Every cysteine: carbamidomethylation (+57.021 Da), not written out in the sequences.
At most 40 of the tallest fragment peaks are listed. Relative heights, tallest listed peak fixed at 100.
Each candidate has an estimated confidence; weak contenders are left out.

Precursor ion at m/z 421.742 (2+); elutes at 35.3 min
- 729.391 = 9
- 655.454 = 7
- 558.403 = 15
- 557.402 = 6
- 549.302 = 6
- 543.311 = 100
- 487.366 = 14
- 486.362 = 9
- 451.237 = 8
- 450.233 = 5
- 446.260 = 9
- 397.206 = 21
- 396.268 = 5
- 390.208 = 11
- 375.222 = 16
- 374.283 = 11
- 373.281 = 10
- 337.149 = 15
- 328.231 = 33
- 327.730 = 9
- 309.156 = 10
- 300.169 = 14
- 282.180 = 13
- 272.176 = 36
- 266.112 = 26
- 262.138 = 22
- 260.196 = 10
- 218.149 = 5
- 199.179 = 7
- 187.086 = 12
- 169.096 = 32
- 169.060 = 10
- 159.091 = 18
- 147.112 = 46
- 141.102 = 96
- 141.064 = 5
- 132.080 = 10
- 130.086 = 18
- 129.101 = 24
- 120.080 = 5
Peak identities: 543.311 y5, 147.112 y1, 272.176 a2, 129.101 y1-H2O, 262.138 y2, 397.206 int. PAID, 130.086 y1-NH3, 159.091 W immonium, 375.222 y3, 300.169 b2, 282.180 int. PAI, 446.260 y4, 729.391 y6
Matches:
1) IWPAIDK: confident, 99%
Modifications: none; Monoisotopic mass: 841.4698 Da; Bonds covered: 6 of 6; Protein match: Protein phosphatase fem-2 (fem-2, P49594)

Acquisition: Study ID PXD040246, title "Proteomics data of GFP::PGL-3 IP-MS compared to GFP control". Origin (species): Caenorhabditis elegans. Sample details: material: embryos; treatment: heat stress (26 °C); extract: GFP-Trap immunoprecipitation. Proteins were subjected to digestion with trypsin. The spectra come from Orbitrap Exploris 480, and fragmentation was by HCD.